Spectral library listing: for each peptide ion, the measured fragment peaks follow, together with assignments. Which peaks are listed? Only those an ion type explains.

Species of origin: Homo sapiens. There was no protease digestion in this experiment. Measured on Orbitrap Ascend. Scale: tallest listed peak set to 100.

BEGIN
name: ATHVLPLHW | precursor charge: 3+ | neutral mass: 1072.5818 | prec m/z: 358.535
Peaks
110.071|100 [Imm-H]
159.092|61 [Imm-W]
205.097|33 [y1]
292.141|11 [b3-H2O]
310.152|63 [b3]
338.183|21 [int THV]
342.157|71 [y2]
348.203|30 [int PLH]
381.225|8 [a4]
409.221|25 [b4]
552.294|53 [y4]
END
Posterior probability: 0.99

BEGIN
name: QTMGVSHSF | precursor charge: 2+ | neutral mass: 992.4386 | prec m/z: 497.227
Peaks
110.071|32 [Imm-H]
120.081|17 [Imm-F]
212.103|22 [b2-H2O]
230.114|9 [b2]
253.118|15 [y2]
344.127|15 [b3-NH3]
372.167|9 [y3-H2O]
390.177|27 [y3]
401.149|37 [b4-NH3]
459.200|18 [y4-H2O]
477.210|54 [y4]
576.282|22 [y5]
586.266|12 [b6-H2O]
615.287|22 [y6-H2O]
633.300|100 [y6]
723.322|35 [b7-H2O]
746.335|12 [y7-H2O]
764.339|62 [y7]
810.356|46 [b8-H2O]
865.394|10 [y8]
END
Posterior probability: 0.99

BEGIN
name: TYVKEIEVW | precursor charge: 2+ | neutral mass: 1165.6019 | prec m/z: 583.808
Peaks
136.076|85 [Imm-Y]
159.092|20 [Imm-W]
205.097|77 [y1]
237.124|100 [a2]
265.119|30 [b2]
304.166|23 [y2]
357.213|5 [int VKE]
364.186|7 [b3]
432.228|6 [b7++]
500.270|6 [int KEIE]
621.323|7 [b5]
734.408|16 [b6]
785.415|6 [y6-H2O]
803.427|8 [y6]
845.438|8 [b7-H2O]
863.450|62 [b7]
944.510|7 [b8-H2O]
962.519|64 [b8]
END
Posterior probability: 0.99

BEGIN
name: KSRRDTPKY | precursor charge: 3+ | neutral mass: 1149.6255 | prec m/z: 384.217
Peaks
136.076|58 [Imm-Y]
182.081|23 [y1]
216.135|3 [b2]
313.673|7 [b5-NH3++]
322.186|15 [b5++]
363.704|5 [b6-H2O++]
378.212|4 [prec-H2O+++]
476.276|5 [b8-H2O++]
626.342|3 [b5-NH3]
727.390|6 [b6-NH3]
744.412|8 [b6]
841.467|8 [b7]
952.533|29 [b8-NH3]
969.559|100 [b8]
1150.631|54 [prec]
END
Posterior probability: 0.99